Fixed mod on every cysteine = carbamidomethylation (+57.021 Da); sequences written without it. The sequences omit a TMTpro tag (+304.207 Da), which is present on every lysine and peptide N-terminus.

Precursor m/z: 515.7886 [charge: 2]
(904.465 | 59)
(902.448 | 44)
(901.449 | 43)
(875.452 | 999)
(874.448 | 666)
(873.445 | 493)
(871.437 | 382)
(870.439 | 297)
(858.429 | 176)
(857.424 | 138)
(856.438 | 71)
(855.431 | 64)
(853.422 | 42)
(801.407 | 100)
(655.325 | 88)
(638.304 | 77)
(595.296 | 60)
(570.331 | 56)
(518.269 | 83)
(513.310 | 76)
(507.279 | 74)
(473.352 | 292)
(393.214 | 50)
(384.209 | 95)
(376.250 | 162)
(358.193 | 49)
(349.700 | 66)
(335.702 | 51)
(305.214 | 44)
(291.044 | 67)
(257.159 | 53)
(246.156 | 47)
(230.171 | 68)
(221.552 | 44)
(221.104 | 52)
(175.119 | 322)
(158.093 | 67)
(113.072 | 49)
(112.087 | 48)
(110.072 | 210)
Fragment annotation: 175.119 = y1; 246.156 = y2; 518.269 = y5; 655.325 = y6; 376.250 = b1; 513.310 = b2; 570.331 = b3; 349.700 = b4^2; 393.214 = b5^2; 158.093 = y1-NH3; 638.304 = y6-NH3; 384.209 = b5-H2O^2; 507.279 = p-NH3^2; 110.072 = imm(H); 112.087 = imm(R-NH3); 305.214 = intact tag
Candidate sequences: {"AHGQSAR": "confident, 99%"}
PTMs: only the fixed ones
Formula: C36[13C]7H72N14[15N]2O13
Bond coverage: 6 of 6
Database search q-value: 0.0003

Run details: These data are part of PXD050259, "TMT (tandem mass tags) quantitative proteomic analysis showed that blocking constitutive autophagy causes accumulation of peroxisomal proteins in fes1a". Taxonomy: Arabidopsis thaliana. Experimental condition: material: seedlings; medium: MS solid medium. The digest was prepared with trypsin. Fragmentation: HCD; instrument: Q Exactive HF.